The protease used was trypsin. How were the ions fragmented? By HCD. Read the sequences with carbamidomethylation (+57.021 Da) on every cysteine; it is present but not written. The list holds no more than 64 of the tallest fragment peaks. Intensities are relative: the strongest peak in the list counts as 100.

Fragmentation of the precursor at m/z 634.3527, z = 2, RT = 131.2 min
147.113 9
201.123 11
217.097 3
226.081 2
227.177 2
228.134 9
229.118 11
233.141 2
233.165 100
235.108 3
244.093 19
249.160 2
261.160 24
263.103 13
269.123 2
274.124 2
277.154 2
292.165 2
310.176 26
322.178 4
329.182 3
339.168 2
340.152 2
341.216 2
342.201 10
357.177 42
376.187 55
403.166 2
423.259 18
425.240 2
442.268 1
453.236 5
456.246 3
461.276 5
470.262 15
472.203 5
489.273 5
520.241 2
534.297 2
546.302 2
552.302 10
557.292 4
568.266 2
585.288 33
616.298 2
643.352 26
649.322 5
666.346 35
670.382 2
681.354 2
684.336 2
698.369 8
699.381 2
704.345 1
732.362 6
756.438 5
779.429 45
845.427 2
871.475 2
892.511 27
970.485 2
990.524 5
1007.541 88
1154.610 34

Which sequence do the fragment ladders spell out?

Converting the precursor at m/z 634.3527 (2+) to neutral mass gives 1266.691 Da.

We read the y series from the C-terminus, starting from water plus a proton (19.018):
y1 147.113: +128.095 = K
y2 310.176: +163.063 = Y
y3 423.259: +113.083 = L/I
y4 552.302: +129.043 = E
y5 666.346: +114.044 = N
y6 779.429: +113.083 = L/I
y7 892.511: +113.082 = L/I
y8 1007.541: +115.030 = D
y9 1154.610: +147.069 = F
Going from the last y ion to the whole peptide (MH+): 113.09 = L/I

b series, reading in from the N-terminus, initial value a proton (1.007):
b2 261.160: +260.153 = a gap that could be F + L/I
b3 376.187: +115.027 = D
b4 489.273: +113.086 = L/I

The matched peptide is IFDIINELYK, calculated mass 1266.686 Da. The mass differences alone cannot distinguish L from I.

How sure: high
Identified fragments:
147.113	y1+
201.123	int(DI-CO)
226.081	int(NE-H2O)
227.177	int(II)
228.134	int(IN)
229.118	int(DI)
233.165	a2+
235.108	int(FD-CO)
244.093	int(NE)
249.160	int(LY-CO)
261.160	b2+
263.103	int(FD)
277.154	int(LY)
292.165	y2-H2O+
310.176	y2+
339.168	int(INE-H2O)
341.216	int(IIN)
342.201	int(DII)
357.177	int(INE)
376.187	b3+
423.259	y3+
456.246	int(DIIN)
461.276	a4+
470.262	int(IINE)
489.273	b4+
520.241	int(NELY)
534.297	y4-H2O+
552.302	y4+
649.322	y5-NH3+
666.346	y5+
779.429	y6+
892.511	y7+
1007.541	y8+
1154.610	y9+
Another precursor seems to contribute: LCELSVIVDDLPGNLSR/3 at m/z 634.00, with b2+ 274.124, b3+ 403.166, y5+ 546.302, y6+ 643.352, y7+ 756.438